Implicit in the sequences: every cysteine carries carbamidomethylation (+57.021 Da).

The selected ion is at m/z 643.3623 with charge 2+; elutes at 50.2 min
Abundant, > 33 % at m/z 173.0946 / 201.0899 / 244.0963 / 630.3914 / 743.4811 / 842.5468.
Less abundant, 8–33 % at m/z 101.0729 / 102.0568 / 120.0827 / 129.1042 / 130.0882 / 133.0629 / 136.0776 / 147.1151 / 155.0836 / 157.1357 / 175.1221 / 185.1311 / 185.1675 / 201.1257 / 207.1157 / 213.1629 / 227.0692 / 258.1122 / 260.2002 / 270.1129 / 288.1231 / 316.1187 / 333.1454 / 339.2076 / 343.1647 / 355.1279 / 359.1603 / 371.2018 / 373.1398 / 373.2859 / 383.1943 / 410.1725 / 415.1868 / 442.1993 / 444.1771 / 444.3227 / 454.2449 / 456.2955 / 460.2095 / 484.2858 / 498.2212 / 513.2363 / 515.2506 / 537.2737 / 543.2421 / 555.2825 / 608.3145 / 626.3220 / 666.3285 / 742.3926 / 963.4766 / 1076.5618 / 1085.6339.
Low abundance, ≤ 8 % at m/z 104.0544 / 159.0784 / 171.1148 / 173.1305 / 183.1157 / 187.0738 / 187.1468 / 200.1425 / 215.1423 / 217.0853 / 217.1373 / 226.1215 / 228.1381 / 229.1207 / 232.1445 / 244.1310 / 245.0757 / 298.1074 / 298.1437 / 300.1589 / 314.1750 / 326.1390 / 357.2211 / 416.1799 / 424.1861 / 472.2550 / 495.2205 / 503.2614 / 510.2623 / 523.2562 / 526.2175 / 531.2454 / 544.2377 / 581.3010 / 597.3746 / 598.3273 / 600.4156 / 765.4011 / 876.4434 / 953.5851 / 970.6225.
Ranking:
  AEDQVIGEALLK	firm
Mods: none | Calculated monoisotopic mass: 1284.6925 Da | Error: +13.6 ppm | Bond coverage: 9 of 11 | Stretches of unproven order: A1-E2, G7-E8
Peak assignments:
imm(Q): 101.0729
imm(E): 102.0568
y1-H2O+: 129.1042
y1-NH3+: 130.0882
y1+: 147.1151
a2+: 173.0946
b2+: 201.0899
int(GEA): 258.1122
y2+: 260.2002
a3+: 288.1231
b3-H2O+: 298.1074
int(IGE): 300.1589
int(EAL): 314.1750
b3+: 316.1187
int(DQV): 343.1647
int(EDQ-H2O): 355.1279
int(EDQ): 373.1398
y3+: 373.2859
a4+: 416.1799
b4+: 444.1771
y4+: 444.3227
a5+: 515.2506
b5-NH3+: 526.2175
b5+: 543.2421
y6+: 630.3914
y7+: 743.4811
y8+: 842.5468
y9-NH3+: 953.5851
y10+: 1085.6339

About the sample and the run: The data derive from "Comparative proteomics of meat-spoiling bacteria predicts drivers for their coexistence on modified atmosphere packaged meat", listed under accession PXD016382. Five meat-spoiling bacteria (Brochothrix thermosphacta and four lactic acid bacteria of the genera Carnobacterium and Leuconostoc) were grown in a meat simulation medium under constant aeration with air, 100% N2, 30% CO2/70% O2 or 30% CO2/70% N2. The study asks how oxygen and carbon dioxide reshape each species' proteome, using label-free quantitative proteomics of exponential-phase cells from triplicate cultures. Proteolysis was carried out with trypsin. Instrument used: Q Exactive HF-X. Fragmentation used: HCD.